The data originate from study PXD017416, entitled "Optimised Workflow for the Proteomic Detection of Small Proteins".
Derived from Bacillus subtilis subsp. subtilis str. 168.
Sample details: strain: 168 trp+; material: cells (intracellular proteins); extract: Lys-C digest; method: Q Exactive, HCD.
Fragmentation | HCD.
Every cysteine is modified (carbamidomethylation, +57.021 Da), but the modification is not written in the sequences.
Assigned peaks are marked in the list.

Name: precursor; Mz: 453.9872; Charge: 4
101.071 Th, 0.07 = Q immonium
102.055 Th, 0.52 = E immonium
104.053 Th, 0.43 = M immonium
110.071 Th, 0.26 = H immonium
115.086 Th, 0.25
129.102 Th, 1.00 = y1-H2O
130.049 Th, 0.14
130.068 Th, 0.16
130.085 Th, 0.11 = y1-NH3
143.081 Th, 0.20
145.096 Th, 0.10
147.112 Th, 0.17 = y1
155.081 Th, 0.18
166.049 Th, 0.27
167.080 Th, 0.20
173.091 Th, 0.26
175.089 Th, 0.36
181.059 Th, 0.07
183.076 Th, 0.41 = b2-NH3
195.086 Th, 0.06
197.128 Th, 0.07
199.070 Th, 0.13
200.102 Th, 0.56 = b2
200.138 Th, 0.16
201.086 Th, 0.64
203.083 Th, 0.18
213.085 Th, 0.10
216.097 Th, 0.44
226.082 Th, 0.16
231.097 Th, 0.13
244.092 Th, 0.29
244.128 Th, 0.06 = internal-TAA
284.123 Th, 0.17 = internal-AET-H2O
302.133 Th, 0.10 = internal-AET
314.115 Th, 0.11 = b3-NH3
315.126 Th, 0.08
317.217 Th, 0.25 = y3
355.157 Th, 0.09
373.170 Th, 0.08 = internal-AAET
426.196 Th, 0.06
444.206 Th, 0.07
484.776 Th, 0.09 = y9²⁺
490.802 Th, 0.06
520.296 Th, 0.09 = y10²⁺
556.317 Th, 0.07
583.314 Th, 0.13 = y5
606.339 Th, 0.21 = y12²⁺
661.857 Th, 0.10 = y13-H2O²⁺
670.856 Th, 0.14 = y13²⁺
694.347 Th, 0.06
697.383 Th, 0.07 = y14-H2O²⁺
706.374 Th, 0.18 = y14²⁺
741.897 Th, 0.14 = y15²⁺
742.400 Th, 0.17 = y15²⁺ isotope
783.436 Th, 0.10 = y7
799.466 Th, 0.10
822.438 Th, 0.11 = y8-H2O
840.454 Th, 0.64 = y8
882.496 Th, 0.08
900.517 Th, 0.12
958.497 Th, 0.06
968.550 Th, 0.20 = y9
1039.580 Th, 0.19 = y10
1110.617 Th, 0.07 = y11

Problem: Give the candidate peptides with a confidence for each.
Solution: AQMAAETAAKGSIEHGLK
Probability: 0.99
Alternative assignments: n/a

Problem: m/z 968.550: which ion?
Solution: The ion y9 gives the peak at m/z 968.550; it corresponds to the last 9 residues (KGSIEHGLK), charge 1+.

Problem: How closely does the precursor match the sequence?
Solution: Theory gives m/z 453.9873; the error is then -0.2 ppm.